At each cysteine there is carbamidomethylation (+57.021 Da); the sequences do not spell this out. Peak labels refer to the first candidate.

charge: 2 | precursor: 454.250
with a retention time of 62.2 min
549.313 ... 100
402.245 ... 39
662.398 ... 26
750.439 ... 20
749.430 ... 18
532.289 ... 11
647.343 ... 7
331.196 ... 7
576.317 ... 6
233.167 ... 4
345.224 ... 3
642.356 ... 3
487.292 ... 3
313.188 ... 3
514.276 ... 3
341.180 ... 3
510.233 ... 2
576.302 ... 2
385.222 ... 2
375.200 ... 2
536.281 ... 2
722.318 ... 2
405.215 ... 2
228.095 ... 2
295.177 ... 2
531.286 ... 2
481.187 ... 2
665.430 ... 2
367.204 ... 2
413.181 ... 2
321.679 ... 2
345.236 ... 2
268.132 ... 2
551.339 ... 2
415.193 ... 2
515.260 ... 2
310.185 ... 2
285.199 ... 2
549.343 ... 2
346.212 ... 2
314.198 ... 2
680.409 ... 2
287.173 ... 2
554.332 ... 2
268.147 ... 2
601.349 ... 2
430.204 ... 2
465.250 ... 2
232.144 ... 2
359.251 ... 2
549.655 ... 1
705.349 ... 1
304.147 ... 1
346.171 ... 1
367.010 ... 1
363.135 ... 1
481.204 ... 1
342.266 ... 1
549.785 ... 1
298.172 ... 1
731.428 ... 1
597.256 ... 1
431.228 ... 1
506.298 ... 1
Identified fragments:
ion	m/z
y3 +IGR	345.22
y4 +G	402.25
y5 +F	549.31
y6 +I	662.40
y7 +S	749.43
y4-NH3	385.22
y5-NH3	532.29
b3-H2O	228.10
b4-H2O	341.18
internal-FGIG	375.20
internal-SIFG	405.22
Assignment: GTSIFGIGR
Posterior probability: 99%
PTMs: none
Explained intensity: 61%
Cleavages seen: 5 of 8
Protein's organism: Schizosaccharomyces pombe

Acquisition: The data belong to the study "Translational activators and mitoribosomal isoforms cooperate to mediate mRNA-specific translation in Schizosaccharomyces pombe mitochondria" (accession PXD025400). The sample originates from Schizosaccharomyces pombe 927. Sample details: material: mitochondria; extract: anti-cMyc immunoprecipitate. Protein digestion was performed with trypsin. Instrument: timsTOF Pro.